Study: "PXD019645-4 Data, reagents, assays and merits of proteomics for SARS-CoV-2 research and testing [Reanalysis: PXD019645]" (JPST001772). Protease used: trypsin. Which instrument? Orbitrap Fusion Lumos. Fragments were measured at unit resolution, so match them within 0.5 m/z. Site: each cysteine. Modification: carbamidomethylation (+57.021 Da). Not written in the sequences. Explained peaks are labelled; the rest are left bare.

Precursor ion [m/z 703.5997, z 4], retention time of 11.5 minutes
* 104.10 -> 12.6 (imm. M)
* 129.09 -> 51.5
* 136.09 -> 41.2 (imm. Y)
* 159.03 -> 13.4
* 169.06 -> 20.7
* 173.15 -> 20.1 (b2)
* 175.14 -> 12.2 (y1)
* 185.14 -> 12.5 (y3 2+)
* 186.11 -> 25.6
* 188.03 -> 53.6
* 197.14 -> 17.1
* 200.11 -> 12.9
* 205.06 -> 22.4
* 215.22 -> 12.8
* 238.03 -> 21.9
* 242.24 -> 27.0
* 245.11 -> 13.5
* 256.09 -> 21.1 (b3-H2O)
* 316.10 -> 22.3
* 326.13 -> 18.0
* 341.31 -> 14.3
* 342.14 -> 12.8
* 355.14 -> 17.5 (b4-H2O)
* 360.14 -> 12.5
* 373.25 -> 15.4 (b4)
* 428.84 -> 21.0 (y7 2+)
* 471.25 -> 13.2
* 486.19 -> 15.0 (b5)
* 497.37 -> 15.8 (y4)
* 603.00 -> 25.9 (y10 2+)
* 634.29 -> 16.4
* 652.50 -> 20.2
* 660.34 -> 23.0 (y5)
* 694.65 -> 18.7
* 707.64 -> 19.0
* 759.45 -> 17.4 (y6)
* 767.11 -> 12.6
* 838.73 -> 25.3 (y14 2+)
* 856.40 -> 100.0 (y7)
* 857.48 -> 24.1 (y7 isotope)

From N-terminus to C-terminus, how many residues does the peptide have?
Residue count: 24.

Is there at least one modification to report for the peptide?
No, nothing to report.

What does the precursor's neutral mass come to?
From (m/z − 1.00728) × 4 we get 2810.370 Da.

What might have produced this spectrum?
ATTVIQDEDYMLQVYGKPVYQGHR [secure]

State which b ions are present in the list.
b2, b4 and b5.

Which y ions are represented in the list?
y1, y3, y4, y5, y6, y7, y10 and y14.